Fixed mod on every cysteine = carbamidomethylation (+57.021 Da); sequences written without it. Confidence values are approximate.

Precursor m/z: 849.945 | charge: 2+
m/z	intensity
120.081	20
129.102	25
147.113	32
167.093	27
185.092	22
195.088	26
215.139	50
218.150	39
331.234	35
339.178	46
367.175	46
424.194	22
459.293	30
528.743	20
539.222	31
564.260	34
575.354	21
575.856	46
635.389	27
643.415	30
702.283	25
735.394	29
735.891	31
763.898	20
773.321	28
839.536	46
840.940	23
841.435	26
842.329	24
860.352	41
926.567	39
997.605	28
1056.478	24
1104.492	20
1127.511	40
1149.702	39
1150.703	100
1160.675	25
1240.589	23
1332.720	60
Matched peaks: y1 at 147.113; y2 at 218.150; y3 at 331.234; y4 at 459.293; y6 at 643.415; y8 at 839.536; y9 at 926.567; y10 at 997.605; y11 at 1160.675; y13 at 1332.720; y14^2 at 735.394; y15^2 at 763.898; b4 at 367.175; b5 at 424.194; b6 at 539.222; b7 at 702.283; b8 at 773.321; b9 at 860.352; b11 at 1056.478; b11^2 at 528.743; b12 at 1127.511; b12^2 at 564.260; b13 at 1240.589; y1-18 at 129.102; a4 at 339.178; prec-18^2 at 840.940; prec-17^2 at 841.435; int GH-28 at 167.093; int SP at 185.092; int GH at 195.088; y14^2 isotope at 735.891
Leading candidate: TAGHGDYASPVALQLAK
ID confidence: very strong, 99%
Molecular formula: C75H119N21O24
Calculated mass: 1697.8737 Da
Explained intensity: 74%
Backbone bonds with an ion: 14 of 16
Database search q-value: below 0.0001
Protein match: Arginine--tRNA ligase (argS, Q0RD93)
Residues: 38-54
Precursor neutral mass: 1697.875 Da
Stretches of unproven order: T1-A2, P10-V11

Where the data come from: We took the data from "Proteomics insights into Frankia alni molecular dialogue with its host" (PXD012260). The sample was obtained from Frankia alni ACN14a. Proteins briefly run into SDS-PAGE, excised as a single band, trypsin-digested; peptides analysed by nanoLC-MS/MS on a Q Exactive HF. Sample conditions: strain: ACN14a. Digestion protease: trypsin.